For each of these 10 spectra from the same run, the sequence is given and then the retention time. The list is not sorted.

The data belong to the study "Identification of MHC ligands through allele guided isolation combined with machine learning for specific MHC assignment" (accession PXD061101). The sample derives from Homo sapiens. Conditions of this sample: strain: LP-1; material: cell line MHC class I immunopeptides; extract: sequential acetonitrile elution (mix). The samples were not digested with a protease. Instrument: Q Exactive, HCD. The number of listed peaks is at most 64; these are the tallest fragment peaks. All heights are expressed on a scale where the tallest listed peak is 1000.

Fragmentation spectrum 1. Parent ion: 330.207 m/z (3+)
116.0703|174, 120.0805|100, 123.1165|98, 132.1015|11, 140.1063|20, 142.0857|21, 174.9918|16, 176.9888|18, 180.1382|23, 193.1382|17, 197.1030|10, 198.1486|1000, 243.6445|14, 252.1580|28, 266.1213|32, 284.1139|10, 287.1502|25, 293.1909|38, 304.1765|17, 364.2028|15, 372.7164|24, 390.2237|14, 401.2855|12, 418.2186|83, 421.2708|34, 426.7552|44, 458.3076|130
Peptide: FRNIGRIL
Assignment confidence: 99%
Identified fragments:
120.0805: immonium F
132.1015: y1
287.1502: b2-NH3
304.1765: b2
364.2028: b6-NH3++
372.7164: b6++
390.2237: a3
401.2855: y3
418.2186: b3
421.2708: y7++
458.3076: y4
Elution time: 41.4 minutes

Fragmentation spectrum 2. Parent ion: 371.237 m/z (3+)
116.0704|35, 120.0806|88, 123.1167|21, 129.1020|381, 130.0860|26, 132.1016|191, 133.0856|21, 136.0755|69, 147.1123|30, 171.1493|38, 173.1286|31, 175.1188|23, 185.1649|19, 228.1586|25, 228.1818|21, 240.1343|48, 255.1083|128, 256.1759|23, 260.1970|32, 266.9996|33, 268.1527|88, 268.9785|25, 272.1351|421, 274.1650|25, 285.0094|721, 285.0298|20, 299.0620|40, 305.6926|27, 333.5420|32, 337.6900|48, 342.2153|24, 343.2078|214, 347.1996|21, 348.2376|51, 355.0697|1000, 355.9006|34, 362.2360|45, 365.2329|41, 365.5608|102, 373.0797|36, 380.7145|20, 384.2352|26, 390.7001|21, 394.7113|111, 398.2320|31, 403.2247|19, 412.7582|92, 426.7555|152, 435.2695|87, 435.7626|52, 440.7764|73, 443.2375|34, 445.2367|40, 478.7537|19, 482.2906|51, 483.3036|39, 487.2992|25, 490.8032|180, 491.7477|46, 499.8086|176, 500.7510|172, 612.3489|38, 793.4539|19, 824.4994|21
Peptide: RPRSLLEKL
Assignment confidence: 95%
Identified fragments:
132.1016: y1
260.1970: y2
305.6926: b5++
343.2078: y6-NH3++
362.2360: b6++
365.2329: precursor-H2O+++
365.5608: precursor-NH3+++
426.7555: b7++
482.2906: b8-NH3++
490.8032: b8++
Elution time: 28.4 minutes

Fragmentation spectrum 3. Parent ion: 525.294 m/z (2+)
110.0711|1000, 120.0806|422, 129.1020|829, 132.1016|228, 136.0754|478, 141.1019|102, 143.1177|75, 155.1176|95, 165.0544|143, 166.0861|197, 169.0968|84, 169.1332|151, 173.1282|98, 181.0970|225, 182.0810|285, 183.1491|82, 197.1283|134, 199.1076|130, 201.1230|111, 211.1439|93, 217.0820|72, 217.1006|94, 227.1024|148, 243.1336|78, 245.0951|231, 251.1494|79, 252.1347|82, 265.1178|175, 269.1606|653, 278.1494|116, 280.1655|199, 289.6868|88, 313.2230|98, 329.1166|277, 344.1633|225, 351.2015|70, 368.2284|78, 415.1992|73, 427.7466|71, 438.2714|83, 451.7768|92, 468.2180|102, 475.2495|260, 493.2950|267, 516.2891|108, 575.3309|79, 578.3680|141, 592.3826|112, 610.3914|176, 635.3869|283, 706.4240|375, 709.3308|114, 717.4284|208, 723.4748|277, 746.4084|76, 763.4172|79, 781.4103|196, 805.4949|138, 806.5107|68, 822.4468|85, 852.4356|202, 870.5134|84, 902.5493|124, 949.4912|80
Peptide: M[+15.9949]PVAGPLVHL
Assignment confidence: 99%
Identified fragments:
110.0711: immonium H
132.1016: y1
181.0970: b2-CH4SO
217.1006: a2
245.0951: b2
251.1494: y2-H2O
269.1606: y2
280.1655: b3-CH4SO
289.6868: y5++
344.1633: b3
351.2015: b4-CH4SO
368.2284: y3
415.1992: b4
451.7768: y9++
493.2950: precursor-CH4SO++
516.2891: precursor-H2O++
578.3680: y5
635.3869: y6
706.4240: y7
717.4284: b8-CH4SO
763.4172: b8-H2O
805.4949: y8
902.5493: y9
Elution time: 58.7 minutes

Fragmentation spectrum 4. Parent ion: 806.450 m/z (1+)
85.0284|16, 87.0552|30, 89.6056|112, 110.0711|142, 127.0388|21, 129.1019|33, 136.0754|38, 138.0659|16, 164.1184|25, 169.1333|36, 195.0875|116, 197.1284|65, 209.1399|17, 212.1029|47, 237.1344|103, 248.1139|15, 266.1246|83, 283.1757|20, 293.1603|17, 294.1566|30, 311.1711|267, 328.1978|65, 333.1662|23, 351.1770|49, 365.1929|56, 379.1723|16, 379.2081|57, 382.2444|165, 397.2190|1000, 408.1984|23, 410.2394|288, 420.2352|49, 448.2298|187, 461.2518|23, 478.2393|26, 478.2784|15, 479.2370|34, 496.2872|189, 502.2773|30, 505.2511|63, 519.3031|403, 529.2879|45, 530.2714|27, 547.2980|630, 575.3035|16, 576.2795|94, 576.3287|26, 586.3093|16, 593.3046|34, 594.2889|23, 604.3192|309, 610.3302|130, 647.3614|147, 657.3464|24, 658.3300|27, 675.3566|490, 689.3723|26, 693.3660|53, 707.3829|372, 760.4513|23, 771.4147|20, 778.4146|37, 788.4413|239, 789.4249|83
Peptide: VPNVHGAL
Assignment confidence: 99%
Identified fragments:
87.0552: immonium N
110.0711: immonium H
169.1333: a2
195.0875: HG internal
197.1284: b2
209.1399: VH-CO internal
212.1029: PN internal
237.1344: VH internal
266.1246: HGA internal
283.1757: a3
294.1566: VHG internal
311.1711: b3
351.1770: NVH internal
365.1929: VHGA internal
379.2081: y4-H2O
382.2444: a4
397.2190: y4
408.1984: NVHG internal
410.2394: b4
448.2298: PNVH internal
496.2872: y5
505.2511: PNVHG internal
519.3031: a5
529.2879: b5-H2O
530.2714: b5-NH3
547.2980: b5
576.3287: a6
586.3093: b6-H2O
593.3046: y6-NH3
604.3192: b6
610.3302: y6
647.3614: a7
657.3464: b7-H2O
658.3300: b7-NH3
675.3566: b7
707.3829: y7
788.4413: precursor-H2O
789.4249: precursor-NH3
Elution time: 28.3 minutes

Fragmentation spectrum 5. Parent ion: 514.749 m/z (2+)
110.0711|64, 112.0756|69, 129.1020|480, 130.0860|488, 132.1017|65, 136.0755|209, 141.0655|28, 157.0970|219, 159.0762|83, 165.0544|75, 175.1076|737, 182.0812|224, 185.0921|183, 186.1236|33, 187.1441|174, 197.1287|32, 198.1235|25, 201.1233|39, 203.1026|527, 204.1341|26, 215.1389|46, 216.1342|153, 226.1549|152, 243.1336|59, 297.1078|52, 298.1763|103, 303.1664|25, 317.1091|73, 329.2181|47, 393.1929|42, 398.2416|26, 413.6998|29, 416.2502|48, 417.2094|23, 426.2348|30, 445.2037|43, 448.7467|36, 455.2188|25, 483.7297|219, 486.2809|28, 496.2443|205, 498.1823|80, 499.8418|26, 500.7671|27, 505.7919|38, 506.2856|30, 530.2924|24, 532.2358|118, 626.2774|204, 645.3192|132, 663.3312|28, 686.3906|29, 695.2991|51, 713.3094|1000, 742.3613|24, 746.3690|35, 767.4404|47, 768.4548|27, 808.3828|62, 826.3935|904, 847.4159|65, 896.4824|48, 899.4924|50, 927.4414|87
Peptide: TTISKSGGDY
Assignment confidence: 99%
Identified fragments:
136.0755: immonium Y
175.1076: a2
182.0812: y1
185.0921: b2-H2O
187.1441: TI-CO internal
197.1287: TI-H2O internal
198.1235: SK-H2O internal
201.1233: IS internal
203.1026: b2
215.1389: TI internal
216.1342: SK internal
297.1078: y2
298.1763: b3-H2O
303.1664: SKS internal
317.1091: SGGD internal
329.2181: ISK internal
413.6998: y8++
416.2502: ISKS internal
455.2188: y9-H2O++
498.1823: y5
626.2774: y6
695.2991: y7-H2O
713.3094: y7
808.3828: y8-H2O
826.3935: y8
847.4159: b9
927.4414: y9
Elution time: 11.1 minutes

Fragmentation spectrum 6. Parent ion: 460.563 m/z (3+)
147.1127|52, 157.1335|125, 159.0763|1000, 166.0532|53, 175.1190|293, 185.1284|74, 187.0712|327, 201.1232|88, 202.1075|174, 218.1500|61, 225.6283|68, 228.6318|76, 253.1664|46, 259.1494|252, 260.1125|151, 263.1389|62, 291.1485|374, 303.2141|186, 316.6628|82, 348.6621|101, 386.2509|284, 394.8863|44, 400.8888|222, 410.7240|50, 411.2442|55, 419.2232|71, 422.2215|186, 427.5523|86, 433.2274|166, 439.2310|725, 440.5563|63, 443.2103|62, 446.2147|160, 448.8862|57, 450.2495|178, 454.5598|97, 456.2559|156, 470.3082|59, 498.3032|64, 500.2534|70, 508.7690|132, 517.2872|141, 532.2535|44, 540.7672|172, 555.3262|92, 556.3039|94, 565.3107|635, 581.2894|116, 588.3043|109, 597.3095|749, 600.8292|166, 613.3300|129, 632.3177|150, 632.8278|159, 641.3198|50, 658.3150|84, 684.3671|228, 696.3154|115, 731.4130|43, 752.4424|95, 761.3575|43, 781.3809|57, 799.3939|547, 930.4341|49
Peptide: DALRVEDMM[+15.9949]KR
Assignment confidence: 98%
Identified fragments:
157.1335: AL-CO internal
159.0763: a2
175.1190: y1
185.1284: AL internal
187.0712: b2
225.6283: y3++
228.6318: b4++
259.1494: y4-CH4SO++
291.1485: y4++
303.2141: y2
316.6628: y5-CH4SO++
348.6621: y5++
386.2509: y3-CH4SO
422.2215: y10+++
433.2274: y3-NH3
439.2310: b4-NH3
450.2495: y3
454.5598: precursor-H2O+++
456.2559: b4
498.3032: LRVE internal
508.7690: y8-CH4SO++
517.2872: y4-CH4SO
532.2535: y8-NH3++
540.7672: y8++
555.3262: b5
565.3107: y9-CH4SO++
581.2894: y4
588.3043: y9-H2O++
597.3095: y9++
600.8292: y10-CH4SO++
632.3177: y5-CH4SO
632.8278: y10++
684.3671: b6
696.3154: y5
761.3575: y6-CH4SO
781.3809: b7-H2O
799.3939: b7
930.4341: b8
Elution time: 22.1 minutes

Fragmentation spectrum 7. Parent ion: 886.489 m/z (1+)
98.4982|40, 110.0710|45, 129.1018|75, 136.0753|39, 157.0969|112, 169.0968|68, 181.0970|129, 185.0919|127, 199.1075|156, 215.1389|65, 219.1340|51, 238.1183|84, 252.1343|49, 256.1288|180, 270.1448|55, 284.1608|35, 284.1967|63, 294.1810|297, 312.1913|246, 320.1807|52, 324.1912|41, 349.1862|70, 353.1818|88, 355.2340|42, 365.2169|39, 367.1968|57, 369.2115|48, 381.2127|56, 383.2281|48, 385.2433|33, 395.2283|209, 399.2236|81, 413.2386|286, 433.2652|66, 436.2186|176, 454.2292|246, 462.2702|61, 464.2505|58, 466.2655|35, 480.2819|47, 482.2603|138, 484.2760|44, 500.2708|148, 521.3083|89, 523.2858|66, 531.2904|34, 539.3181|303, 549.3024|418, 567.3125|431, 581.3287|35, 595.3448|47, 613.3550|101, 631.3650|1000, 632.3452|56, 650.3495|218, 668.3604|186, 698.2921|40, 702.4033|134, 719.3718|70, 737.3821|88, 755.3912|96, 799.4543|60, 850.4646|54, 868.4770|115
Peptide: SPAPTITSL
Assignment confidence: 99%
Identified fragments:
157.0969: a2
169.0968: PA internal
181.0970: PT-H2O internal
185.0919: b2
199.1075: PT internal
215.1389: TI internal
219.1340: y2
252.1343: APT-H2O internal
256.1288: b3
270.1448: APT internal
294.1810: PTI-H2O internal
312.1913: PTI internal
320.1807: y3
353.1818: b4
367.1968: PAPT internal
383.2281: APTI internal
413.2386: PTIT internal
433.2652: y4
436.2186: b5-H2O
454.2292: b5
480.2819: PAPTI internal
500.2708: PTITS internal
539.3181: a6
549.3024: b6-H2O
567.3125: b6
581.3287: PAPTIT internal
613.3550: y6-H2O
631.3650: y6
650.3495: b7-H2O
668.3604: b7
702.4033: y7
737.3821: b8-H2O
755.3912: b8
799.4543: y8
868.4770: precursor-H2O
Elution time: 55.1 minutes

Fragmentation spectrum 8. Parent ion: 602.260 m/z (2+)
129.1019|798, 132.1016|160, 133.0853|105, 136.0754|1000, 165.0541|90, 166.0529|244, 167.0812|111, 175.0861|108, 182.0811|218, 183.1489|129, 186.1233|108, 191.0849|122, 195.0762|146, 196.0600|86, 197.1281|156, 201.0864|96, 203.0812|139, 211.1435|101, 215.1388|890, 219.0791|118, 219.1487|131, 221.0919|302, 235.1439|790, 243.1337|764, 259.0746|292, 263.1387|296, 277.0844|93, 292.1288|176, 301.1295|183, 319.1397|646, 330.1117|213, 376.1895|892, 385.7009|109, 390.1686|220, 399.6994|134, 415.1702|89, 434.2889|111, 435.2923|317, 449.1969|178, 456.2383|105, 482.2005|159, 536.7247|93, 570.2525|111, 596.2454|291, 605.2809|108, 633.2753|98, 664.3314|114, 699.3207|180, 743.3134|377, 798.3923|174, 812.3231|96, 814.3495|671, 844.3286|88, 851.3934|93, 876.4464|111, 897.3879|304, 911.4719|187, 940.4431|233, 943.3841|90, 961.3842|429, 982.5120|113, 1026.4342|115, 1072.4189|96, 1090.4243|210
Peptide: IEM[+15.9949]AFNYHY
Assignment confidence: 99%
Identified fragments:
136.0754: immonium Y
182.0811: y1
215.1388: a2
243.1337: b2
301.1295: y2-H2O
319.1397: y2
390.1686: b3
415.1702: NYH internal
482.2005: y3
596.2454: y4
743.3134: y5
814.3495: y6
897.3879: y7-CH4SO
961.3842: y7
1026.4342: y8-CH4SO
1072.4189: y8-H2O
1090.4243: y8
Elution time: 46.2 minutes

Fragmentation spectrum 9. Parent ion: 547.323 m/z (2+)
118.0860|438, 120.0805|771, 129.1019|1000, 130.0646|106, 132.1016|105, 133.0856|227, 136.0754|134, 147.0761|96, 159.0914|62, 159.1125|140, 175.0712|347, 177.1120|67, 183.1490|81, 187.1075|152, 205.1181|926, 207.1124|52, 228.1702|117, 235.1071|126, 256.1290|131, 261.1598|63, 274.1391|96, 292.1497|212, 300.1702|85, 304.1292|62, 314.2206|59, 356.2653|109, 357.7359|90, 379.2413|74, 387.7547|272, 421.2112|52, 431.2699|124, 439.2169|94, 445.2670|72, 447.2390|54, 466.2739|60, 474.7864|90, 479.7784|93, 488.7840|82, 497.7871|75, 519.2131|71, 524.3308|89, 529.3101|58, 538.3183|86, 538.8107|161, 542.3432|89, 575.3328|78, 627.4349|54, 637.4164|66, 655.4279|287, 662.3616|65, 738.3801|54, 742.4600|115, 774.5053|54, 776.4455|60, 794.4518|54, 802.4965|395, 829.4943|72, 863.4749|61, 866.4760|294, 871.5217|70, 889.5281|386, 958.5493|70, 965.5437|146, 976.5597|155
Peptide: KVKWIFSSV
Assignment confidence: 99%
Identified fragments:
118.0860: y1
120.0805: immonium F
147.0761: SS-CO internal
159.0914: immonium W
175.0712: SS internal
187.1075: y2-H2O
205.1181: y2
207.1124: FS-CO internal
228.1702: b2
235.1071: FS internal
261.1598: IF internal
274.1391: y3-H2O
292.1497: y3
300.1702: WI internal
356.2653: b3
421.2112: y4-H2O
439.2169: y4
445.2670: b7++
447.2390: WIF internal
479.7784: b8-H2O++
488.7840: b8++
524.3308: b4-H2O
538.3183: precursor-H2O++
538.8107: precursor-NH3++
542.3432: b4
575.3328: KWIF internal
627.4349: a5
637.4164: b5-H2O
655.4279: b5
738.3801: y6
774.5053: a6
802.4965: b6
866.4760: y7
871.5217: b7-H2O
889.5281: b7
958.5493: b8-H2O
965.5437: y8
976.5597: b8
Elution time: 60.2 minutes

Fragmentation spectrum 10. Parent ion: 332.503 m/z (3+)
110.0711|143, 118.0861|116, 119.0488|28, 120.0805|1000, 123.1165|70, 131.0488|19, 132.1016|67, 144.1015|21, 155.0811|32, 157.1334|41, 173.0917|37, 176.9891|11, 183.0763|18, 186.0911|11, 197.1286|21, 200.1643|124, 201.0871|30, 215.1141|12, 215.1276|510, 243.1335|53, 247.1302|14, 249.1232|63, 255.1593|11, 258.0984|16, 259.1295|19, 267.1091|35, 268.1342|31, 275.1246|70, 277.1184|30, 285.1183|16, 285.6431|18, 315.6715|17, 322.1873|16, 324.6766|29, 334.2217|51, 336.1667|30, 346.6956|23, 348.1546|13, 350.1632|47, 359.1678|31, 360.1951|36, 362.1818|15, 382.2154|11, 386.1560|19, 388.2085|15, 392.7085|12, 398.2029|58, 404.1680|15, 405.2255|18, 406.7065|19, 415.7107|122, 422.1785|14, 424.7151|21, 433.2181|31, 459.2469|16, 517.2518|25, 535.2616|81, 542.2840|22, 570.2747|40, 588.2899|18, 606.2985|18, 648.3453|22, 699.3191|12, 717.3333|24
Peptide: FEAIHHEL
Assignment confidence: 99%
Identified fragments:
110.0711: immonium H
120.0805: immonium F
132.1016: y1
173.0917: EA-CO internal
183.0763: EA-H2O internal
201.0871: EA internal
243.1335: y2-H2O
247.1302: HH-CO internal
249.1232: a2
259.1295: y4-H2O++
267.1091: HE internal
268.1342: y4++
275.1246: HH internal
277.1184: b2
315.6715: y5-H2O++
322.1873: AIH internal
324.6766: y5++
348.1546: b3
360.1951: y6++
386.1560: HHE-H2O internal
388.2085: IHH internal
398.2029: y3
404.1680: HHE internal
415.7107: y7-H2O++
424.7151: y7++
459.2469: AIHH internal
517.2518: y4-H2O
535.2616: y4
648.3453: y5
Elution time: 27.3 minutes